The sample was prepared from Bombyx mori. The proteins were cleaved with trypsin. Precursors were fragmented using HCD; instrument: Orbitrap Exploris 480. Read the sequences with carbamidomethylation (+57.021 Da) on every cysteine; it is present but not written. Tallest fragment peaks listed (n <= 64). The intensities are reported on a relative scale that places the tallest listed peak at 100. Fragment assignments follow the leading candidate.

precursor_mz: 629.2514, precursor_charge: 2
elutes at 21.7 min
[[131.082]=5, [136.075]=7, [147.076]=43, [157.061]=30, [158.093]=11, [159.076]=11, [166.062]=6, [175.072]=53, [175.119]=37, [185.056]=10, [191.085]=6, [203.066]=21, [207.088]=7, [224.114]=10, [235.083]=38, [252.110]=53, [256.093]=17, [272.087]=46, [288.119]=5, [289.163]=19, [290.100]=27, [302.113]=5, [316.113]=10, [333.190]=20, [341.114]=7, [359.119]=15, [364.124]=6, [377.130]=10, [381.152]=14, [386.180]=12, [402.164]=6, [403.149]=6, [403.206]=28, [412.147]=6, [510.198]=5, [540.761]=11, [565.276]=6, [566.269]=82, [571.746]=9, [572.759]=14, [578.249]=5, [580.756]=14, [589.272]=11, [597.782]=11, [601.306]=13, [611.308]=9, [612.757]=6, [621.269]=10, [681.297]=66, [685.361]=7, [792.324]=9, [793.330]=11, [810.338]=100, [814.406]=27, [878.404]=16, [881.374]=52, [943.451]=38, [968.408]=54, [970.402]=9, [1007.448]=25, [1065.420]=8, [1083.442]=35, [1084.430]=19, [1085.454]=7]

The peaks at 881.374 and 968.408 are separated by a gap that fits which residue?
The gap comes to 87.034. The residue that fits is serine (S), residue mass 87.032.

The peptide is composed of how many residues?
Its length is 12 residues.

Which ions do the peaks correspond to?
131.082 (SA-CO internal), 136.075 (Y immonium), 147.076 (a2), 157.061 (b2-H2O), 158.093 (y1-NH3), 159.076 (SA internal), 175.072 (b2), 175.119 (y1), 185.056 (SD-H2O internal), 203.066 (SD internal), 272.087 (b3-H2O), 288.119 (SAE internal), 289.163 (y3), 290.100 (b3), 316.113 (AED internal), 359.119 (b4-H2O), 377.130 (b4), 386.180 (y4-NH3), 403.149 (DSAE internal), 403.206 (y4), 566.269 (y5), 681.297 (y6), 792.324 (y7-H2O), 810.338 (y7), 881.374 (y8), 968.408 (y9), 1065.420 (y10-H2O), 1083.442 (y10)

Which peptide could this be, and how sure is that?
SSDSAEDYNGGR
Assignment confidence: high
Lower-ranked matches: -
Probably mixed in: NHEEEM[Oxidation]NALR (2+), giving 252.110 (b2), 381.152 (b3), 510.198 (b4), 878.404 (y7), 1007.448 (y8)